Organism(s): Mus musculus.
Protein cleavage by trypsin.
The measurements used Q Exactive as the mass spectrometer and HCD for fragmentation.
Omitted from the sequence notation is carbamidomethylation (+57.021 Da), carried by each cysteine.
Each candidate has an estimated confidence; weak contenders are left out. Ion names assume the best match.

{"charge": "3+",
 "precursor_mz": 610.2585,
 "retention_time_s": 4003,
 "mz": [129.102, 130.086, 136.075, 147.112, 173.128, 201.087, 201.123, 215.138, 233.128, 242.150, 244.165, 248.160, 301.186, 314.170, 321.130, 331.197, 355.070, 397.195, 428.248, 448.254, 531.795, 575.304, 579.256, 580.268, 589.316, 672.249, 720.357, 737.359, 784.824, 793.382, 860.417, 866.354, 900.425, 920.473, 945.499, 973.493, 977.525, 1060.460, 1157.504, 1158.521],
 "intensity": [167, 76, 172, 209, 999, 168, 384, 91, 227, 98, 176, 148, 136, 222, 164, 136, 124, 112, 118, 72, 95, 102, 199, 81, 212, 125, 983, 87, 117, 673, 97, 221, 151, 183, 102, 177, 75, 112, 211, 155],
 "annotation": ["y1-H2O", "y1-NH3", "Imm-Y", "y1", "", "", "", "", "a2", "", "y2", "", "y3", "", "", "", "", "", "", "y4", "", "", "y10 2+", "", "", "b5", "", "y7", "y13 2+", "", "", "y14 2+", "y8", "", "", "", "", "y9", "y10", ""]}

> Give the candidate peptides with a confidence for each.
PYCNHPCYSAMFGPK (confidence 99%)

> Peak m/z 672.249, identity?
Ion: b5. m/z: 672.249. Corresponds to the first 5 residues (PYCNH), charge 1+.

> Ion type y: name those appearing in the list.
y1, y2, y3, y4, y7, y8, y9, y10, y13 and y14.